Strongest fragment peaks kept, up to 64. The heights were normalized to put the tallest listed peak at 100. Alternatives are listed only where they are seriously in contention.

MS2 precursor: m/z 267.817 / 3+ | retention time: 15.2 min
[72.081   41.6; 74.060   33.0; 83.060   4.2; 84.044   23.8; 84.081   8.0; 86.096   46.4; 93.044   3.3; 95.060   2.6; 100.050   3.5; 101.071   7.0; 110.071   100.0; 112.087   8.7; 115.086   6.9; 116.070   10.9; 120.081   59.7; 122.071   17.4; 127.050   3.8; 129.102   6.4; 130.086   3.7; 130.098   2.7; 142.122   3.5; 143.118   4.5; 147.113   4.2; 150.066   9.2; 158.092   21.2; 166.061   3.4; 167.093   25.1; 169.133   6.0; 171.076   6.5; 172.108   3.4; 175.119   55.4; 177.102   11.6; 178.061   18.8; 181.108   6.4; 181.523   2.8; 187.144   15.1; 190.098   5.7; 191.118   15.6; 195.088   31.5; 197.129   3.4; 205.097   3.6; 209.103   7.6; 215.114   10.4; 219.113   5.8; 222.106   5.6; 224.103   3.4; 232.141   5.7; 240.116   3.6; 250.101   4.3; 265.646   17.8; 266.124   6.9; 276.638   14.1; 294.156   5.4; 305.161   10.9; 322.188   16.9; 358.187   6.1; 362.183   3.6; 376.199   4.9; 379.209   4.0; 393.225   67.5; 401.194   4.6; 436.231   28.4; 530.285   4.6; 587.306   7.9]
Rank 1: TLGHAFR 0.99
Mods: none
Elemental formula: C36H56N12O9
Theoretical neutral mass: 800.4293 Da
Matched intensity: 65%
Bonds covered: 5 of 6
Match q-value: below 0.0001
Species: Toxoplasma gondii
Observed mass: 800.429 Da
Interpreted peaks:
[72.081   41.6 <?>; 74.060   33.0 <a1>; 83.060   4.2 <?>; 84.044   23.8 <?>; 84.081   8.0 <?>; 86.096   46.4 <immonium L/I>; 93.044   3.3 <?>; 95.060   2.6 <?>; 100.050   3.5 <?>; 101.071   7.0 <?>; 110.071   100.0 <immonium H>; 112.087   8.7 <immonium R-NH3>; 115.086   6.9 <?>; 116.070   10.9 <?>; 120.081   59.7 <immonium F>; 122.071   17.4 <?>; 127.050   3.8 <?>; 129.102   6.4 <?>; 130.086   3.7 <?>; 130.098   2.7 <?>; 142.122   3.5 <?>; 143.118   4.5 <?>; 147.113   4.2 <?>; 150.066   9.2 <?>; 158.092   21.2 <y1-NH3>; 166.061   3.4 <?>; 167.093   25.1 <int(GH-CO)>; 169.133   6.0 <?>; 171.076   6.5 <?>; 172.108   3.4 <?>; 175.119   55.4 <y1>; 177.102   11.6 <?>; 178.061   18.8 <?>; 181.108   6.4 <int(HA-CO)>; 181.523   2.8 <?>; 187.144   15.1 <a2>; 190.098   5.7 <?>; 191.118   15.6 <int(AF-CO)>; 195.088   31.5 <int(GH)>; 197.129   3.4 <b2-H2O>; 205.097   3.6 <?>; 209.103   7.6 <int(HA)>; 215.114   10.4 <?>; 219.113   5.8 <int(AF)>; 222.106   5.6 <?>; 224.103   3.4 <?>; 232.141   5.7 <?>; 240.116   3.6 <?>; 250.101   4.3 <?>; 265.646   17.8 <y4^2>; 266.124   6.9 <int(GHA)>; 276.638   14.1 <?>; 294.156   5.4 <y5^2>; 305.161   10.9 <y2-NH3>; 322.188   16.9 <y2>; 358.187   6.1 <?>; 362.183   3.6 <?>; 376.199   4.9 <y3-NH3>; 379.209   4.0 <int(LGHA)>; 393.225   67.5 <y3>; 401.194   4.6 <?>; 436.231   28.4 <?>; 530.285   4.6 <y4>; 587.306   7.9 <y5>]

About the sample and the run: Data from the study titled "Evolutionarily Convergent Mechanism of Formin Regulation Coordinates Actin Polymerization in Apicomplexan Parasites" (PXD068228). Sample species: Toxoplasma gondii ME49. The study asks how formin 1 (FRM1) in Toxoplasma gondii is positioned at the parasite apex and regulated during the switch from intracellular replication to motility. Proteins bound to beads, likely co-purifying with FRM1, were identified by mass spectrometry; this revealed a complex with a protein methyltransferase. Recorded for this sample: strain: ME49; extract: in-gel tryptic digest. Digested with trypsin. The data come from Orbitrap Eclipse.